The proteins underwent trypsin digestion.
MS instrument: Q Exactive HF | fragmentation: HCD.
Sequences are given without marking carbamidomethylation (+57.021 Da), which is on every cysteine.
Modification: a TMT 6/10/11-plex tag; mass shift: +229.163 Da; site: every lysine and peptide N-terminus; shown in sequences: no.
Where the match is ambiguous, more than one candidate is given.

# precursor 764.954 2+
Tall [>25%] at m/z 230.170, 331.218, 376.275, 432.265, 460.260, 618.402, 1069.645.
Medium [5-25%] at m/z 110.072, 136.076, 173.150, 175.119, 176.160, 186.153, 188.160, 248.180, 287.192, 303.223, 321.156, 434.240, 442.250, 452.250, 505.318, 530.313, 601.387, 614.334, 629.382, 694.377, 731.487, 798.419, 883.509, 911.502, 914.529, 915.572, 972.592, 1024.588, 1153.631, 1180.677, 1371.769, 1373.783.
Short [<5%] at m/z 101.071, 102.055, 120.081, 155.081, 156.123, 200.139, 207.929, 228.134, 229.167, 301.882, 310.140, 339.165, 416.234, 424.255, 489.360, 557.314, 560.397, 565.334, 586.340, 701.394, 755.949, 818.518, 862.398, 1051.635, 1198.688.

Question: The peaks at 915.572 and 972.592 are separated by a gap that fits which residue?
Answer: The distance between the peaks is 57.020, which fits the residue mass of glycine (G), 57.021.

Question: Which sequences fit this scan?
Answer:
#1 TEPGPSILEK [99%]

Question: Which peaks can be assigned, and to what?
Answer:
376.275 → y1
505.318 → y2
618.402 → y3
731.487 → y4
818.518 → y5
915.572 → y6
972.592 → y7
1069.645 → y8
1198.688 → y9
331.218 → b1
460.260 → b2
557.314 → b3
614.334 → b4
798.419 → b6
911.502 → b7
1024.588 → b8
1153.631 → b9
1051.635 → y8-H2O
1180.677 → y9-H2O
442.250 → b2-H2O
303.223 → a1
432.265 → a2
586.340 → a4
883.509 → a7
755.949 → precursor-H2O++
155.081 → internal PG
339.165 → internal PGPS
452.250 → internal PGPSI
565.334 → internal PGPSIL
102.055 → E immonium
230.170 → cleaved tag

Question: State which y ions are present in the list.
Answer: y1, y2, y3, y4, y5, y6, y7, y8 and y9.

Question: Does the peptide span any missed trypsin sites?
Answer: Count: 0.